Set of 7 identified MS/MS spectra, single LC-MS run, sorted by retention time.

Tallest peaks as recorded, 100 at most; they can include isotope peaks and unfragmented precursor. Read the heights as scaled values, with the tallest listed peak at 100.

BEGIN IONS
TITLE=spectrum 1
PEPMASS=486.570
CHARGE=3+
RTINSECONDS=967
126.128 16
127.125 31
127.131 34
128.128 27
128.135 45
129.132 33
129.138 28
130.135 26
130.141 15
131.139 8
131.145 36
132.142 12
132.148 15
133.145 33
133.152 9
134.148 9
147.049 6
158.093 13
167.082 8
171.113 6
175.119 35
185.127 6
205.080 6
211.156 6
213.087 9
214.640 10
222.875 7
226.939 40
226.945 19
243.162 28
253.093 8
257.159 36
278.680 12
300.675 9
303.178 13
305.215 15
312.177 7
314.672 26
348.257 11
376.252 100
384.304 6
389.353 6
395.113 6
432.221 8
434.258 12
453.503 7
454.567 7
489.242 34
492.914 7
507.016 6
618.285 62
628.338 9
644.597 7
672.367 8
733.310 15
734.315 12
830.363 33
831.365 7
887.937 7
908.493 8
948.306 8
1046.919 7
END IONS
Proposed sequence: [TMTpro]-AHDPDEGEAGR
Assignment confidence: firm
Monoisotopic mass: 1456.6867 Da; Explained intensity: 75%
Matched peaks:
b1 376.252
y6 618.285
reporter ion 128.135
reporter ion 131.145
b2++ 257.159
y1 175.119
y5 489.242
reporter ion 127.131
reporter ion 129.132
y8 830.363
reporter ion 133.145
reporter ion 127.125
reporter ion 129.138
reporter ion 128.128
b3++ 314.672
reporter ion 130.135
reporter ion 126.128
y7 733.310
cleaved tag 305.215
reporter ion 132.148
reporter ion 130.141
y1-NH3 158.093
y3 303.178
reporter ion 132.142
y7 isotope 734.315
a1 348.257
reporter ion 134.148
b3 628.338
reporter ion 133.152
internal DP 213.087
reporter ion 131.139
internal HD 253.093
y4 432.221
y8 isotope 831.365

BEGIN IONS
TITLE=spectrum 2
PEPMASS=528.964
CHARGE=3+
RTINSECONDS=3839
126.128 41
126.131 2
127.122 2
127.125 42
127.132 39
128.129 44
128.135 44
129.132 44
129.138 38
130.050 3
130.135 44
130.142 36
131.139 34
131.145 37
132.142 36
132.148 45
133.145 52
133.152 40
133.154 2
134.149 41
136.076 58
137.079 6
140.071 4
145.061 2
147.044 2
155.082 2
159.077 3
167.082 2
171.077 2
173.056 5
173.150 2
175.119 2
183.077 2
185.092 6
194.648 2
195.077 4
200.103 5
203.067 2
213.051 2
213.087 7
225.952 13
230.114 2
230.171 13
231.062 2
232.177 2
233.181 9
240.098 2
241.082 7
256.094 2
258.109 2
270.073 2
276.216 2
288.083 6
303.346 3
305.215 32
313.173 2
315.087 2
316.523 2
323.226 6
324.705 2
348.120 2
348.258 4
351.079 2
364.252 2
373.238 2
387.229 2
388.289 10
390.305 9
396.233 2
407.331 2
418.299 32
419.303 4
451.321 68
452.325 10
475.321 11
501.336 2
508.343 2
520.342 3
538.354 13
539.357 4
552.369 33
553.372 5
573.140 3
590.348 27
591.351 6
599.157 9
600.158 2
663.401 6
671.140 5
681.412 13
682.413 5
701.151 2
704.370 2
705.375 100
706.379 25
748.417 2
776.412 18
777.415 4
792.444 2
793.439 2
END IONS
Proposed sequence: [TMTpro]-LGDDAQETK[TMTpro]
Assignment confidence: firm
Monoisotopic mass: 1583.8652 Da; Explained intensity: 82%
Matched peaks:
b4 705.375
y1 451.321
reporter ion 133.145
reporter ion 132.148
reporter ion 128.135
reporter ion 129.132
reporter ion 128.129
reporter ion 130.135
reporter ion 127.125
reporter ion 126.128
reporter ion 134.149
reporter ion 133.152
reporter ion 127.132
reporter ion 129.138
reporter ion 131.145
reporter ion 130.142
reporter ion 132.142
reporter ion 131.139
y2 552.369
b1 418.299
cleaved tag 305.215
b3 590.348
b4 isotope 706.379
b5 776.412
y3 681.412
b2 475.321
y1 isotope 452.325
a1 390.305
b3 isotope 591.351
internal GDD 288.083
y3-H2O 663.401
internal AQ 200.103
y2 isotope 553.372
internal GD 173.056
y3 isotope 682.413
b5 isotope 777.415
b1 isotope 419.303
y4-NH3 792.444
internal QE-CO 230.114
y4-H2O++ 396.233
a5 748.417
internal QE 258.109
internal GD-CO 145.061
internal DD 231.062
reporter ion 126.131
internal QE-H2O 240.098
internal DD-CO 203.067
reporter ion 127.122
reporter ion 133.154

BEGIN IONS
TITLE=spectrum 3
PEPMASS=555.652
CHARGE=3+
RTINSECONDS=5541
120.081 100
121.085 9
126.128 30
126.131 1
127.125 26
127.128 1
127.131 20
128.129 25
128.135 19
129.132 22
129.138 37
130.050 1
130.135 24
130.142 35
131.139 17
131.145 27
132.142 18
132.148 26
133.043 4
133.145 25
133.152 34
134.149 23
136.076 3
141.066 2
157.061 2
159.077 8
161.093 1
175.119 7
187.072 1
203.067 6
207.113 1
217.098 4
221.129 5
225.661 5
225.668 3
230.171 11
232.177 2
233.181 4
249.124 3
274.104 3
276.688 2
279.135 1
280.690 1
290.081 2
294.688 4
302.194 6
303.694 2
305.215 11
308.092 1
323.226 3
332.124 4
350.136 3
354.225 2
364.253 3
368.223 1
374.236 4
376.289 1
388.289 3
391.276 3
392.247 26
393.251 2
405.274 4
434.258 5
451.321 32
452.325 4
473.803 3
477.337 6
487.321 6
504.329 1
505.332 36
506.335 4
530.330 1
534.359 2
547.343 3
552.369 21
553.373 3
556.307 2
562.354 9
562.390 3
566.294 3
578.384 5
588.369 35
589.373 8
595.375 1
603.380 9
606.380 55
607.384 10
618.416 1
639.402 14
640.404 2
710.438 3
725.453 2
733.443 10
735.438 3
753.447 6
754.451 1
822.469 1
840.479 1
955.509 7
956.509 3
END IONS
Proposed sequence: [TMTpro]-SLTFSDASTK[TMTpro]
Assignment confidence: firm
Monoisotopic mass: 1663.9278 Da; Explained intensity: 86%
Matched peaks:
immonium F 120.081
b3 606.380
reporter ion 129.138
b2 505.332
b3-H2O 588.369
reporter ion 130.142
reporter ion 133.152
y1 451.321
reporter ion 126.128
reporter ion 131.145
reporter ion 127.125
reporter ion 132.148
b1 392.247
reporter ion 128.129
reporter ion 133.145
reporter ion 130.135
reporter ion 134.149
reporter ion 129.132
y2 552.369
reporter ion 127.131
reporter ion 128.135
reporter ion 132.142
reporter ion 131.139
y3 639.402
cleaved tag 305.215
b3 isotope 607.384
immonium F isotope 121.085
b3-H2O isotope 589.373
internal AS 159.077
b6 955.509
internal SD 203.067
b4 753.447
b2-H2O 487.321
a2 477.337
internal TF-CO 221.129
a3 578.384
internal FSD-H2O 332.124
y1 isotope 452.325
b2 isotope 506.335
y2 isotope 553.373
y4 710.438
b4-H2O 735.438
a1 364.253
b6 isotope 956.509
internal SDA 274.104
internal FSD 350.136
internal TF 249.124
b1 isotope 393.251
y3 isotope 640.404
y2++ 276.688
a4 725.453
y2-H2O 534.359
internal AS-H2O 141.066
internal DA 187.072
b5-H2O 822.469
b4 isotope 754.451
b5 840.479
reporter ion 126.131
reporter ion 127.128

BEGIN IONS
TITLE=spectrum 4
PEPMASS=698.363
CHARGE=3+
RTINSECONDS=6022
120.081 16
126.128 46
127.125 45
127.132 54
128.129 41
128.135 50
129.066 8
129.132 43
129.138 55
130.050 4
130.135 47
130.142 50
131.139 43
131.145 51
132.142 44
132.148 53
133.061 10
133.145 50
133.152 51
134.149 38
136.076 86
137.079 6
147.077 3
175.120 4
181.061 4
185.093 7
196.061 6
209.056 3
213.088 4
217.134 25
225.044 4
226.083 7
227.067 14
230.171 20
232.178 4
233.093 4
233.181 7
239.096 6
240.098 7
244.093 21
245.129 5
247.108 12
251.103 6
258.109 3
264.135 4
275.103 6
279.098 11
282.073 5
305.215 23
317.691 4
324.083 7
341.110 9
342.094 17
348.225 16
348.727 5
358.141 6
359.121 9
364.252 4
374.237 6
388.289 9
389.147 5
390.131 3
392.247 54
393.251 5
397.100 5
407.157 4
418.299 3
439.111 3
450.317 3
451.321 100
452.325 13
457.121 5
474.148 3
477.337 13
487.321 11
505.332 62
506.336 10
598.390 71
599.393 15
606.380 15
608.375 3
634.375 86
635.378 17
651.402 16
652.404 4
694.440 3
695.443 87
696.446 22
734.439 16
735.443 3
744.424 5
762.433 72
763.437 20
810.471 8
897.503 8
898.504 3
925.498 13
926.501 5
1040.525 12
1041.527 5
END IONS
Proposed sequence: [TMTpro]-SLEQYDQDDPFK[TMTpro]
Assignment confidence: firm
Monoisotopic mass: 2092.0610 Da; Explained intensity: 88%
Matched peaks:
y1 451.321
y3 695.443
immonium Y 136.076
b3 634.375
b4 762.433
y2 598.390
b2 505.332
reporter ion 129.138
reporter ion 127.132
b1 392.247
reporter ion 132.148
reporter ion 131.145
reporter ion 133.152
reporter ion 128.135
reporter ion 130.142
reporter ion 133.145
reporter ion 130.135
reporter ion 126.128
reporter ion 127.125
reporter ion 132.142
reporter ion 129.132
reporter ion 131.139
reporter ion 128.129
reporter ion 134.149
internal PF-CO 217.134
cleaved tag 305.215
y3 isotope 696.446
internal DQ 244.093
b4 isotope 763.437
b3 isotope 635.378
y3++ 348.225
immonium F 120.081
a4 734.439
a3 606.380
y2 isotope 599.393
b5 925.498
a2 477.337
y1 isotope 452.325
b6 1040.525
internal YD 279.098
b2-H2O 487.321
b2 isotope 506.336
internal DQD 359.121
a5 897.503
y4 810.471
internal EQ-H2O 240.098
internal DP-CO 185.093
internal YD-CO 251.103
immonium Y isotope 137.079
internal PF 245.129
b1 isotope 393.251
b5 isotope 926.501
y3++ isotope 348.727
b4-H2O 744.424
b6 isotope 1041.527
a1 364.252
internal DP 213.088
internal QYD 407.157
a4 isotope 735.443
internal DQDD 474.148
internal EQ 258.109
a5 isotope 898.504

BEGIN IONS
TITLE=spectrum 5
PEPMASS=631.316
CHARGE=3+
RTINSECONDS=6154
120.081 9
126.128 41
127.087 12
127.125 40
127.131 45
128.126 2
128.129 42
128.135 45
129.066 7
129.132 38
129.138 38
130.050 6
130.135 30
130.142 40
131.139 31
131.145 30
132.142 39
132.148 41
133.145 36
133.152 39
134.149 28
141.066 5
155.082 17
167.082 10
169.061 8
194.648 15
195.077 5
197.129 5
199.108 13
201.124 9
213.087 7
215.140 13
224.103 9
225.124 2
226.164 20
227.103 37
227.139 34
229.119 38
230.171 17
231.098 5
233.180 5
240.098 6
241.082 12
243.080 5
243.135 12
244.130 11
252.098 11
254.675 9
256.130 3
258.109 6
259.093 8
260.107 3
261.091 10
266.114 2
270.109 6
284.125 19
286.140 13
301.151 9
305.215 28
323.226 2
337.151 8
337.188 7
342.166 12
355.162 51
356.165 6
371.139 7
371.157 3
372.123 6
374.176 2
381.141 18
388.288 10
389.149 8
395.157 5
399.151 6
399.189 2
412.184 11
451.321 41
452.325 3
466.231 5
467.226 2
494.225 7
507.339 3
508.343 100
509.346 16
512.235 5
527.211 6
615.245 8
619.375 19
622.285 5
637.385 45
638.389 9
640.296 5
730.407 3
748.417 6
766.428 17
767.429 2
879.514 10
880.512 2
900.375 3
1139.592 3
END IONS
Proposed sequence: [Acetyl]-ALDGPEQMELEEGK[TMTpro]
Assignment confidence: firm
Monoisotopic mass: 1890.9205 Da; Explained intensity: 72%
Matched peaks:
y2 508.343
internal PEQ 355.162
reporter ion 127.131
y3 637.385
reporter ion 128.135
reporter ion 128.129
y1 451.321
reporter ion 132.148
reporter ion 126.128
reporter ion 127.125
reporter ion 130.142
reporter ion 133.152
reporter ion 132.142
reporter ion 129.132
reporter ion 129.138
reporter ion 133.145
b2 227.139
reporter ion 131.139
reporter ion 131.145
reporter ion 130.135
cleaved tag 305.215
reporter ion 134.149
y1++ 226.164
y3-H2O 619.375
internal GPE 284.125
y4 766.428
y2 isotope 509.346
internal LDG 286.140
b3 342.166
internal GPEQ 412.184
y5 879.514
y3 isotope 638.389
y2++ 254.675
internal EQM 389.149
internal PEQME 615.245
internal PEQ-H2O 337.151
internal EQM-H2O 371.139
internal MEL-H2O 356.165
internal DGPE 399.151
y4-H2O 748.417
internal DGP 270.109
y1 isotope 452.325
y7 1139.592
internal MEL 374.176
reporter ion 128.126
b4 399.189
internal GPE-H2O 266.114
y5 isotope 880.512
y4 isotope 767.429

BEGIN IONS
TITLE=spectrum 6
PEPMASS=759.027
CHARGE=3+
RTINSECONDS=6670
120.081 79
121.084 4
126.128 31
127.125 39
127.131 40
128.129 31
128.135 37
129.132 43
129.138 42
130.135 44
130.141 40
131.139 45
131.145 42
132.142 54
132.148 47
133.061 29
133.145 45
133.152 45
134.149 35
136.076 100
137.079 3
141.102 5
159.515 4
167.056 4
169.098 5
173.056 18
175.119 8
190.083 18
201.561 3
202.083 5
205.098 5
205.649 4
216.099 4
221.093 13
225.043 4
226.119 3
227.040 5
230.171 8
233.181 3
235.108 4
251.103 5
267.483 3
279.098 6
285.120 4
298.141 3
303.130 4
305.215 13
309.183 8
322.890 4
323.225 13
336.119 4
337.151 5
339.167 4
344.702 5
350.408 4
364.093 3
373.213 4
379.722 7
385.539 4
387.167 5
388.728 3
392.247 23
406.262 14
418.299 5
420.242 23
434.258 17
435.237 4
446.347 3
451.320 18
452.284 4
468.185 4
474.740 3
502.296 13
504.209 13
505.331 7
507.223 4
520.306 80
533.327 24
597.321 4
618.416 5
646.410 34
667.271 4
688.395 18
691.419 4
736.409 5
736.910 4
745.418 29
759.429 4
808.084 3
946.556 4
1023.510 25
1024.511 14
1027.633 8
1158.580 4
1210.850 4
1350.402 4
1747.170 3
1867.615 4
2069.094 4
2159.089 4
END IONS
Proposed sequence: [TMTpro]-SQPAGYDYVGFTNSFFGN
Assignment confidence: good
Monoisotopic mass: 2274.0554 Da; Explained intensity: 76%
Matched peaks:
immonium Y 136.076
b2 520.306
immonium F 120.081
reporter ion 132.142
reporter ion 132.148
reporter ion 133.152
reporter ion 133.145
reporter ion 131.139
reporter ion 130.135
reporter ion 129.132
reporter ion 131.145
reporter ion 129.138
reporter ion 127.131
reporter ion 130.141
reporter ion 127.125
reporter ion 128.135
reporter ion 134.149
reporter ion 126.128
reporter ion 128.129
b5 745.418
b7 1023.510
b1 392.247
b4 688.395
y2-NH3 173.056
y2 190.083
b7 isotope 1024.511
b2-H2O 502.296
cleaved tag 305.215
internal PAGYD 504.209
internal GY 221.093
internal YD 279.098
internal PA 169.098
internal GF 205.098
internal NS 202.083
internal PA-CO 141.102
internal YD-CO 251.103
y3 337.151
internal SF 235.108
internal TNS 303.130
internal TNS-H2O 285.120
immonium F isotope 121.084
internal PAGYDY 667.271
internal GYD 336.119
internal TN 216.099
immonium Y isotope 137.079
internal QP 226.119

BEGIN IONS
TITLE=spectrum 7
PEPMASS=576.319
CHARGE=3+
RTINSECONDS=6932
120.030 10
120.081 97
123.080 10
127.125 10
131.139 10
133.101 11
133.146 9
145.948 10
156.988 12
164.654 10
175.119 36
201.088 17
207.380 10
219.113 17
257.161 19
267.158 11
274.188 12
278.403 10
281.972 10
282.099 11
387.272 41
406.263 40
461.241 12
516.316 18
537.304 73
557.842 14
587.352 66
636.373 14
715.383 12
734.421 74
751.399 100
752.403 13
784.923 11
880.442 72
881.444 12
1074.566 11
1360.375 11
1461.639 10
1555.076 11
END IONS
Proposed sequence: [TMTpro]-TMVDELFAEIVR
Assignment confidence: firm
Monoisotopic mass: 1725.9296 Da; Explained intensity: 80%
Matched peaks:
b4 751.399
immonium F 120.081
y6 734.421
b2 537.304
b5 880.442
y5 587.352
y3 387.272
b1 406.263
y1 175.119
y2-NH3 257.161
y4 516.316
internal AE 201.088
internal FA 219.113
b3 636.373
b4 isotope 752.403
b5 isotope 881.444
y2 274.188
internal ELFA 461.241
reporter ion 127.125
reporter ion 131.139
reporter ion 133.146

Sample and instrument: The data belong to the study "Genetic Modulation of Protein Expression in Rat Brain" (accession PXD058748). The origin of the sample is Rattus norvegicus. Brain proteomes of two parental rat strains and 29 HXB/BXH recombinant inbred strains were profiled by TMT-based proteomics to map genetic regulation of protein expression. Runs are fractions of pooled TMT-labelled samples, so individual strains are mixed within each run. Experimental condition: material: whole brain. Cleavage enzyme: trypsin. Mass spectrometer: Orbitrap Fusion. Fragmentation method: HCD.